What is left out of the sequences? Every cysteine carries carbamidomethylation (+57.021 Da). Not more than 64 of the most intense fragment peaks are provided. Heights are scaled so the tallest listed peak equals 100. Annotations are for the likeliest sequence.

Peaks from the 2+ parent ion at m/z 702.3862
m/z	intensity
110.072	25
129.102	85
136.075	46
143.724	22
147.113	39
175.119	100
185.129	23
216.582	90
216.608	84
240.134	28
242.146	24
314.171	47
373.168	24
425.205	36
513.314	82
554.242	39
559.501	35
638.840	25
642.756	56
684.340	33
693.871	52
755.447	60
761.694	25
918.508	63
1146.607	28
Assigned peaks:
* 175.119 = y1 +R
* 513.314 = y4 +PIQ
* 755.447 = y6 +NK
* 918.508 = y7 +Y
* 1146.607 = y9 +DL
* 373.168 = b3 +KED
* 240.134 = b2-H2O
* 693.871 = p-NH3²⁺
* 242.146 = int(IQ)
* 136.075 = immonium Y
Top hit: KEDLYNKPIQR
Estimated probability: 0.99
Mods: none; Formula: C62H102N18O19; Calculated monoisotopic mass: 1402.7569 Da; Mass error: +0.7 ppm; Explained intensity: 43%; Bonds covered: 6 of 10; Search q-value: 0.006; Measured neutral mass: 1402.758 Da

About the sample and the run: Digestion: trypsin. The instrument was Q Exactive HF-X, and the fragmentation method was HCD.